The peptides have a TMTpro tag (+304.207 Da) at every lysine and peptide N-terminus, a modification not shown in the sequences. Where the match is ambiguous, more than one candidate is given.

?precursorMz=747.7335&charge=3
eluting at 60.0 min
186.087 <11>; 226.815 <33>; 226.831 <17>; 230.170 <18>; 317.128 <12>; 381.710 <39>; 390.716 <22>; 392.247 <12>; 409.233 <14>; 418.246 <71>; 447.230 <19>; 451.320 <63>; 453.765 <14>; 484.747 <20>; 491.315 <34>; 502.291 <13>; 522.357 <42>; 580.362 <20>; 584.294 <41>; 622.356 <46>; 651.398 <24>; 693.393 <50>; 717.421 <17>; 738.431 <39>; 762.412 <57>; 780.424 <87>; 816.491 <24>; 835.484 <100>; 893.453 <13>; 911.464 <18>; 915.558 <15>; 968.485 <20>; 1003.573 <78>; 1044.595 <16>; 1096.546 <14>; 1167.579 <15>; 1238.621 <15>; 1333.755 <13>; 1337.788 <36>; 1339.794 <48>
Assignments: 451.320 is y1 +K; 522.357 is y2 +A; 651.398 is y3 +E; 738.431 is y4 +S; 835.484 is y5 +P; 418.246 is y5^2; 453.765 is y6^2 +A; 1003.573 is y7 +P; 502.291 is y7^2; 584.294 is y15^3; 392.247 is b1 +S; 491.315 is b2 +V; 622.356 is b3 +M; 693.393 is b4 +A; 780.424 is b5 +S; 911.464 is b6 +M; 968.485 is b7 +G; 1096.546 is b8 +Q; 1167.579 is b9 +A; 1238.621 is b10 +A; 762.412 is b5-18; 893.453 is b6-18; 186.087 is internal-GQ; 317.128 is internal-MGQ
Sequences that fit:
1) SVMASMGQAAPAPSEAK (prob. 99%)
Modified residues: only the fixed ones
Error: -0.2 ppm
Bonds covered: 16 of 16
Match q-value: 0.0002
Observed mass: 2240.179 Da
Likely co-fragmented peptide: GGLANVVEK [z=2] - 580.362 is y2; 717.421 is b5; 816.491 is b6; 915.558 is b7; 1044.595 is b8

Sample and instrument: Peptides were generated by digestion with trypsin. The peptides were measured on Orbitrap Fusion Lumos.